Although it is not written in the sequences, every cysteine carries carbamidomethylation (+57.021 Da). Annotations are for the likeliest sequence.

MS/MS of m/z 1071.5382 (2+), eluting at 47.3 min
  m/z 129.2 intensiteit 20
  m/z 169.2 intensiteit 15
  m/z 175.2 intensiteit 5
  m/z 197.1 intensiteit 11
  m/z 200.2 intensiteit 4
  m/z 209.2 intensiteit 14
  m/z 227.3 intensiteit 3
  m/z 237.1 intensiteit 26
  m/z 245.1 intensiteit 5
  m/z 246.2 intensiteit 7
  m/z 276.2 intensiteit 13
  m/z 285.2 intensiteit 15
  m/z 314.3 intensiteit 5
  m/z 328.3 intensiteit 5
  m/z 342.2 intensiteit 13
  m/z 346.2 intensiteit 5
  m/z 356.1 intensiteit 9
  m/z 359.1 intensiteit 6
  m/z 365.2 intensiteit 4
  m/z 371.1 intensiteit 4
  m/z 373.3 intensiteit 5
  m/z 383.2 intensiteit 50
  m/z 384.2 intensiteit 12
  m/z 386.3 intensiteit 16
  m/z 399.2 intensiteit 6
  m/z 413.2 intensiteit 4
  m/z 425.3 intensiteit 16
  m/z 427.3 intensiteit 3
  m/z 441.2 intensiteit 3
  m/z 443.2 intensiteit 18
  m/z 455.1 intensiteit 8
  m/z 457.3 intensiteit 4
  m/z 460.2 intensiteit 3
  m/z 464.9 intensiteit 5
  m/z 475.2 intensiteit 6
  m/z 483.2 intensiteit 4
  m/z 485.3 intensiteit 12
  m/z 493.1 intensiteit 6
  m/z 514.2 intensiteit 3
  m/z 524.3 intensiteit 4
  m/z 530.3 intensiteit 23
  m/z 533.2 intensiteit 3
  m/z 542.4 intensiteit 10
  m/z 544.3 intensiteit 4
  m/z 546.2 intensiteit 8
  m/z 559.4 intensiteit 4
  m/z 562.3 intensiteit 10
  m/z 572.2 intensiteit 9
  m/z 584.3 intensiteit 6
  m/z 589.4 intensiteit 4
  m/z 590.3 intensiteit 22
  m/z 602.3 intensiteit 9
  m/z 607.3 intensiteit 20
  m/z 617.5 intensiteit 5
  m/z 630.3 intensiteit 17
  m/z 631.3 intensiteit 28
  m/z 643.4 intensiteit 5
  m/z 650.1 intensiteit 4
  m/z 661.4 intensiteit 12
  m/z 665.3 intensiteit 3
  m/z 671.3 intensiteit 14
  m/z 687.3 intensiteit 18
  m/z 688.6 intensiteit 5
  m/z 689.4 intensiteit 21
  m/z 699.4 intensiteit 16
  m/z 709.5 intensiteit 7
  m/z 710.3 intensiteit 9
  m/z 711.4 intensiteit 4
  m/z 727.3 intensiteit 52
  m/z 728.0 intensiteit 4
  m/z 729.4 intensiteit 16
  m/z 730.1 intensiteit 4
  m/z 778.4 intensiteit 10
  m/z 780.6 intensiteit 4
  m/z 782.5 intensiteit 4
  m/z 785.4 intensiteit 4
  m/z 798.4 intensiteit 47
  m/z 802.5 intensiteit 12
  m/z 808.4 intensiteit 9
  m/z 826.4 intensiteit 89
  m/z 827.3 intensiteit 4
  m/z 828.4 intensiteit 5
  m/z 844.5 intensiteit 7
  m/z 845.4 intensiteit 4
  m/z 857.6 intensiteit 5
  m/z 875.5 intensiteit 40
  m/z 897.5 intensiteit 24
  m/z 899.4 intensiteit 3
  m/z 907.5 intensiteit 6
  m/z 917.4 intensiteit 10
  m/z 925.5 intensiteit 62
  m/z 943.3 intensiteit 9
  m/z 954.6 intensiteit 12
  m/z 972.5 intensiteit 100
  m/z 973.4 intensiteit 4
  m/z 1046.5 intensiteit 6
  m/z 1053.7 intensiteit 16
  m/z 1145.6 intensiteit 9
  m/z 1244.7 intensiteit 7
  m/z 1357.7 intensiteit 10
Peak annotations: 373.3 = y3 +VVR, 559.4 = y5 +GE, 687.3 = y6 +Q, 802.5 = y7 +D, 917.4 = y8 +N(+0.98), 1046.5 = y9 +E, 1145.6 = y10 +V, 1244.7 = y11 +V, 1357.7 = y12 +L, 485.3 = y4-NH3, 899.4 = y8-H2O, 314.3 = b3-NH3
Best match: MAKPEEVLVVEN(+0.98)DQGEVVR [favoured, 75%]; alternatively another sequence or form [outside chance, 25%]

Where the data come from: The sample was prepared from Homo sapiens. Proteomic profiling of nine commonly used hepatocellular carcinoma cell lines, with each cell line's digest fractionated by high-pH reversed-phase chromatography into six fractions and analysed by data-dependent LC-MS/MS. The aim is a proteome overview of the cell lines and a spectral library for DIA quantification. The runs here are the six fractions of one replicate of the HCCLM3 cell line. Cells lysed in T-PER with sonication, FASP trypsin digestion, high-pH reversed-phase tip fractionation into six fractions; nanoLC C18 80-min gradient on Orbitrap Fusion Lumos, DDA with HCD and ion-trap MS2. Sample details: run type: fraction series; strain: HCCLM3; material: cultured cells; health: hepatocellular carcinoma; medium: DMEM with 10% fetal bovine serum; extract: whole-cell lysate tryptic peptides, high-pH reversed-phase fractionated; fraction: 1. Proteolytic enzyme: trypsin. Fragment ions were generated by HCD. The fragment scans are low resolution (about ±0.5 m/z).